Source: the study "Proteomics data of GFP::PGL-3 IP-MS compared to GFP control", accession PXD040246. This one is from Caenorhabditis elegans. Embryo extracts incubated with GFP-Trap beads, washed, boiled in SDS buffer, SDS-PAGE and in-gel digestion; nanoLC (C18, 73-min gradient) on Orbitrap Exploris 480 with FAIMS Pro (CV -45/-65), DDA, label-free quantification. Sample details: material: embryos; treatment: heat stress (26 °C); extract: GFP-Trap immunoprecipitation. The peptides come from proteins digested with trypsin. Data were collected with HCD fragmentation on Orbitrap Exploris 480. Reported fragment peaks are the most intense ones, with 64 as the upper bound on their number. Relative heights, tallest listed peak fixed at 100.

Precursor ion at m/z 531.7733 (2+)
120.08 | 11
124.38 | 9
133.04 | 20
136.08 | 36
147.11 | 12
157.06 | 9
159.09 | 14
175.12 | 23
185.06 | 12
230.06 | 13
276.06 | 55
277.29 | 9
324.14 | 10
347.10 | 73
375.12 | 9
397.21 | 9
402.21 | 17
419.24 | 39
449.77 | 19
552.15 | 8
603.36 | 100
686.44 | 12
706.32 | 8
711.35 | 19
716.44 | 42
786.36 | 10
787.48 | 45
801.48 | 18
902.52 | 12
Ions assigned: {"175.12": "y_1+", "419.24": "y_3+", "603.36": "y_5+", "716.44": "y_6+", "787.48": "y_7+", "276.06": "b_2+", "347.10": "b_3+", "402.21": "y_3-NH3+", "133.04": "a_1+", "120.08": "F immonium"}
Leading candidate: C[Carbamidomethyl]DALALPFR
Probability correct: 0.99
Next best: none
Mods: carbamidomethylation on C1
Monoisotopic mass: 1061.5328 Da
Intensity explained: 63%
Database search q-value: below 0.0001
Taxon: Caenorhabditis elegans